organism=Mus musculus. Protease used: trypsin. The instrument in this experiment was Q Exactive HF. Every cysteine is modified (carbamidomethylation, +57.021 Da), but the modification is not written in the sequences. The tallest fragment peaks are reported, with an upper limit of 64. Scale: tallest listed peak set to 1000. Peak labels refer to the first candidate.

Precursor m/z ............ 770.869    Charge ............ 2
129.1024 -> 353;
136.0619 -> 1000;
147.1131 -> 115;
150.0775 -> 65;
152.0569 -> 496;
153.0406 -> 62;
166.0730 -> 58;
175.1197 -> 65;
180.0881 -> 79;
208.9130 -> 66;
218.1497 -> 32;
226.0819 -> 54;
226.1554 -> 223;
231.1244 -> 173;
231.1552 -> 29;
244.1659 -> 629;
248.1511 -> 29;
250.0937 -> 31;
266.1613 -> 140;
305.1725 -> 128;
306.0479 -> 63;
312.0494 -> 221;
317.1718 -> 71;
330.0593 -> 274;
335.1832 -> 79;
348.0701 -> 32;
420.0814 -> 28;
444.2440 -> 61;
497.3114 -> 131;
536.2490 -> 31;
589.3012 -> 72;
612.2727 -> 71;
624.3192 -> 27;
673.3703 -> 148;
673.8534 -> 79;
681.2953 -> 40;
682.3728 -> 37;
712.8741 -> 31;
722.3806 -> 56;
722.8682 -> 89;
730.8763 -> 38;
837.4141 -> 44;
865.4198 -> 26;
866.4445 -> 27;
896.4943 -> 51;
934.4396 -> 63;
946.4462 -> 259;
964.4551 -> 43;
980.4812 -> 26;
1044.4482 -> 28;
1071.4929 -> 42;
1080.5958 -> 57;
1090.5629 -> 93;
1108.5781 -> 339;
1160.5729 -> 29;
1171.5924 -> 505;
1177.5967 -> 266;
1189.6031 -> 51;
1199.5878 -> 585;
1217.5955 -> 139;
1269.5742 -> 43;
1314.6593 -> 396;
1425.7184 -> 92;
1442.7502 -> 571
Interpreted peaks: 147.1131: y(1), 244.1659: y(2), 497.3114: y(5), 896.4943: y(8), 1108.5781: y(10), 266.1613: b(2), 129.1024: y(1)-H2O, 226.1554: y(2)-H2O, 722.3806: y(7)-H2O, 1090.5629: y(10)-H2O, 1177.5967: y(11)-H3PO4, 589.3012: y(11)-H3PO4^2, 1314.6593: y(12)-H3PO4, 248.1511: b(2)-H2O, 335.1832: b(3)-H3PO4, 946.4462: b(8)-H3PO4, 1199.5878: b(11)-H3PO4, 612.2727: internal PDRQD
Shortlist:
  KHS[+79.9663]PDRQDGPVPK (firm)
Modifications: phosphorylation on S3 | Formula: C62H102N21O23P | Monoisotopic mass: 1539.7195 Da | Intensity explained: 42% | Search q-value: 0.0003 | Protein: G-patch domain and KOW motifs-containing protein (Gpkow, Q56A08) | Position in protein: 346-358 | Species: Mus musculus | Order taken from the database: K1-H2, P4-D5, R6-D8, G9-V11